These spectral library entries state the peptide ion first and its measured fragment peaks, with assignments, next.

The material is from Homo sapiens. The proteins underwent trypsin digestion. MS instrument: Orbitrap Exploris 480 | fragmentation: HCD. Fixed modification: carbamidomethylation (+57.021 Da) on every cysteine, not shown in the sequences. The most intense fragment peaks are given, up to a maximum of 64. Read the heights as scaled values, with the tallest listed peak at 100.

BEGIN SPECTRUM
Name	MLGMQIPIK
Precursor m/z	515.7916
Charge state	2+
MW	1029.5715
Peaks
(110.071,2)
(119.049,3)
(120.080,7)
(127.086,2)
(129.102,4) (y1-H2O)
(130.065,5)
(130.085,3) (y1-NH3)
(132.081,6)
(136.075,77)
(143.118,2)
(147.112,10) (y1)
(159.091,14)
(165.055,3)
(172.115,22)
(175.118,9)
(182.081,8)
(183.149,3)
(185.165,3)
(187.086,5)
(191.081,48)
(211.144,3)
(217.136,93) (a2)
(245.092,7)
(245.131,16) (b2)
(260.105,2)
(277.133,2)
(283.126,3)
(302.112,3)
(302.152,7) (b3)
(304.644,2)
(305.161,6)
(317.127,15) (internal-GMQ)
(319.138,2)
(322.152,26)
(350.149,7)
(357.248,50) (y3)
(359.134,3)
(396.203,2)
(425.689,2)
(430.158,2)
(430.213,5) (internal-LGMQ)
(450.273,3) (y8²⁺)
(455.265,2)
(470.331,6) (y4)
(508.265,2)
(543.294,3)
(561.247,3) (b5)
(565.286,38)
(577.236,3)
(598.391,7) (y5)
(640.347,2)
(662.304,2)
(663.293,2)
(680.312,100)
(697.329,2)
(729.431,5) (y6)
(752.439,2)
(753.444,2)
(786.310,2)
(786.451,100) (y7)
(817.432,6)
(849.374,2)
(866.389,30)
(899.535,23) (y8)
END SPECTRUM
ID confidence: 99%

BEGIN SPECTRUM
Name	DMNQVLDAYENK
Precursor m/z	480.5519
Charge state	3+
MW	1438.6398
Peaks
(110.071,13)
(120.080,82)
(129.102,15) (y1-H2O)
(130.085,7) (y1-NH3)
(136.075,16) (immonium Y)
(147.112,10) (y1)
(159.092,7)
(165.102,24)
(175.118,14)
(183.076,16)
(200.102,40)
(200.141,8)
(217.136,11)
(218.096,8)
(219.079,13) (a2)
(243.108,11)
(246.091,20)
(247.097,10)
(259.108,10)
(261.155,15) (y2)
(276.133,18)
(309.486,7)
(331.179,8)
(332.188,8)
(333.190,18)
(359.173,7)
(361.115,8) (b3)
(370.186,7)
(373.175,6) (y3-NH3)
(376.954,6)
(378.139,14)
(385.254,53)
(390.195,9) (y3)
(435.748,6)
(453.226,7)
(462.746,7)
(463.199,7)
(489.174,35) (b4)
(500.278,9)
(500.356,10)
(501.282,13)
(517.319,8)
(553.259,19) (y4)
(571.389,18)
(588.242,18) (b5)
(599.347,42)
(600.353,54)
(624.295,15) (y5)
(646.356,16)
(685.433,100)
(688.378,8)
(712.432,13)
(713.439,27)
(739.322,42) (y6)
(759.436,53)
(796.459,17)
(852.421,12)
(870.470,12)
END SPECTRUM
ID confidence: 99%

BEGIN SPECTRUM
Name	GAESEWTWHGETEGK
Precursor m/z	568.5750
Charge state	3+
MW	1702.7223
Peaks
(110.071,14) (immonium H)
(129.065,100) (b2)
(129.101,20) (y1-H2O)
(130.050,6)
(130.065,13)
(130.086,10) (y1-NH3)
(147.112,14) (y1)
(159.091,66) (immonium W)
(171.076,10)
(173.091,13) (internal-AE-CO)
(186.123,9) (y2-H2O)
(189.086,15) (internal-ES-CO)
(199.070,14) (internal-ES-H2O)
(201.086,8) (internal-AE)
(204.133,53) (y2)
(217.081,13) (internal-ES)
(258.107,10) (b3)
(260.139,7) (internal-WT-CO)
(288.134,14) (internal-WT)
(315.166,7) (y3-H2O)
(328.111,13) (internal-ESE-H2O)
(333.178,8) (y3)
(346.123,7) (internal-ESE)
(379.174,19) (y7²⁺)
(425.190,5) (internal-TWH)
(434.223,11) (y4)
(472.215,20) (y8²⁺)
(486.195,10)
(504.207,10) (internal-SEWT)
(522.740,39) (y9²⁺)
(554.220,6)
(556.317,8)
(562.579,5) (precursor-H2O³⁺)
(562.909,6) (precursor-H2O³⁺ iso1)
(563.261,9) (y5)
(597.232,6)
(607.266,13) (y10-NH3²⁺)
(611.255,8)
(615.239,6)
(615.777,64) (y10²⁺)
(620.285,68) (y6)
(671.296,23) (y11-H2O²⁺)
(680.299,20) (y11²⁺)
(714.811,11) (y12-H2O²⁺)
(723.815,83) (y12²⁺)
(739.329,6) (y7-H2O)
(752.442,21)
(757.342,74) (y7)
(770.330,9)
(776.359,7)
(779.330,39) (y13-H2O²⁺)
(788.335,36) (y13²⁺)
(856.331,7)
(875.425,7)
(898.368,6)
(943.423,45) (y8)
(945.437,6)
(1008.481,6)
(1027.441,7) (y9-NH3)
(1044.468,47) (y9)
(1230.546,18) (y10)
(1231.567,5)
(1243.497,6)
(1372.563,6)
END SPECTRUM
ID confidence: 90%

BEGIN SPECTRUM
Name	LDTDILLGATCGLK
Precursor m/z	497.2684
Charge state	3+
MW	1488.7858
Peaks
(120.081,21)
(123.514,6)
(136.076,7)
(184.890,6)
(199.180,19) (internal-IL-CO)
(219.549,7)
(227.175,26) (internal-IL)
(227.672,8)
(229.116,8) (b2)
(272.485,6)
(330.164,9) (b3)
(332.108,13) (internal-DTD)
(334.885,7)
(445.189,33) (b4)
(477.249,9) (y4)
(530.279,11) (a5)
(558.274,39) (b5)
(578.296,19) (y5)
(649.333,14) (y6)
(657.355,10)
(671.360,15) (b6)
(706.352,100) (y7)
(736.189,7)
(819.438,28) (y8)
(1096.229,8)
END SPECTRUM
ID confidence: 99%

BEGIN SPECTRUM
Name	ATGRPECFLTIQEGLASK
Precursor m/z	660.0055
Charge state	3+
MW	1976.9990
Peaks
(120.080,17) (immonium F)
(129.102,7) (y1-H2O)
(136.075,100)
(147.112,9) (y1)
(159.091,25)
(187.144,9)
(233.129,12) (b5-H2O²⁺)
(234.143,8) (y2)
(305.182,7) (y3)
(317.189,9)
(331.187,8)
(356.173,9)
(380.719,7)
(398.720,34)
(411.651,11)
(412.716,11)
(422.240,7)
(423.190,11)
(446.209,11)
(448.256,12)
(460.213,12) (b8²⁺)
(475.286,9) (y5)
(502.751,9)
(538.213,15)
(548.281,7)
(558.267,7) (b10-H2O²⁺)
(567.274,9) (b10²⁺)
(589.243,8)
(599.607,20)
(604.325,17) (y6)
(650.339,13)
(653.243,34)
(653.980,13)
(711.346,7)
(715.355,15) (y7-NH3)
(732.387,32) (y7)
(760.431,17)
(772.336,9) (b7)
(775.327,10)
(824.428,19)
(827.401,7)
(839.318,33)
(845.471,21) (y8)
(859.398,9)
(875.424,12)
(875.924,15)
(889.376,8)
(891.407,9) (a8)
(898.910,9)
(907.422,23)
(919.406,27) (b8)
(923.493,14)
(946.514,42) (y9)
(953.355,18)
(990.415,9)
(1006.529,6)
(1024.538,7)
(1032.493,13) (b9)
(1054.415,19)
(1059.602,6) (y10)
(1115.522,12) (b10-H2O)
(1133.537,10) (b10)
(1138.579,8)
(1153.468,7)
END SPECTRUM
ID confidence: 99%

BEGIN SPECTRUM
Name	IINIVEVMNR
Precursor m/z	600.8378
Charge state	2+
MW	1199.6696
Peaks
(120.080,38)
(136.075,74)
(171.112,10)
(175.118,63) (y1)
(187.143,13)
(199.180,70) (a2)
(200.138,29)
(201.122,24)
(213.159,12)
(215.138,16)
(217.136,9)
(218.152,14)
(222.093,31)
(227.175,31) (b2)
(227.686,10)
(228.133,26)
(229.116,9)
(242.149,16)
(243.133,33)
(267.115,16)
(271.176,9)
(275.175,22)
(289.153,24)
(295.109,11)
(303.169,19)
(313.186,30)
(341.218,48) (b3)
(342.209,35)
(360.196,9)
(385.155,68)
(386.152,21)
(413.151,83)
(420.203,10) (y3)
(452.215,15)
(504.223,9)
(509.758,14)
(518.764,9)
(519.268,24) (y4)
(523.260,37)
(526.231,23)
(527.246,11)
(560.303,14)
(564.244,9)
(583.362,35)
(591.287,22)
(617.303,12)
(631.343,25)
(636.338,25)
(648.308,38) (y5)
(746.346,18)
(747.377,92) (y6)
(796.370,34)
(797.383,12)
(843.488,9)
(859.437,25)
(860.458,35) (y7)
(868.419,10)
(881.423,17)
(897.422,26)
(954.441,13)
(958.498,33)
(974.502,100) (y8)
(1087.566,16)
(1088.582,11)
END SPECTRUM
ID confidence: 99%